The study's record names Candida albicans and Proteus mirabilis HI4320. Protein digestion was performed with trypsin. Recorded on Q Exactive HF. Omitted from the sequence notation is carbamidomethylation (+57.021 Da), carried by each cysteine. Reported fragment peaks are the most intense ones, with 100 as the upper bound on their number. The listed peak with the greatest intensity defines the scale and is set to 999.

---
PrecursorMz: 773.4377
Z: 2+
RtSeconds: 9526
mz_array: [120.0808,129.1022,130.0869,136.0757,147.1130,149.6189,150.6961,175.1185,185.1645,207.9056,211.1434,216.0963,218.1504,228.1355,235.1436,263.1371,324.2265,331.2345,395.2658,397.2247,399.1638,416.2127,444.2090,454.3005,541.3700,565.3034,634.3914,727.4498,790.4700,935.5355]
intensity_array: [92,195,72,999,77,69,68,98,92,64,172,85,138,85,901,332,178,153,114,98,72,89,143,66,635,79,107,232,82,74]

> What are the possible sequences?
YVLSENIWPLLAK, probability 99%

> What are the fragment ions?
y1-18: 129.1022
y1-17: 130.0869
Imm-Y: 136.0757
y1: 147.1130
int PL: 211.1434
y2: 218.1504
int NI: 228.1355
a2: 235.1436
b2: 263.1371
int PLL: 324.2265
y3: 331.2345
int PLLA: 395.2658
int IWP: 397.2247
int LSEN: 444.2090
y5: 541.3700
y6: 727.4498

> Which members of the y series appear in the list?
y1, y2, y3, y5 and y6.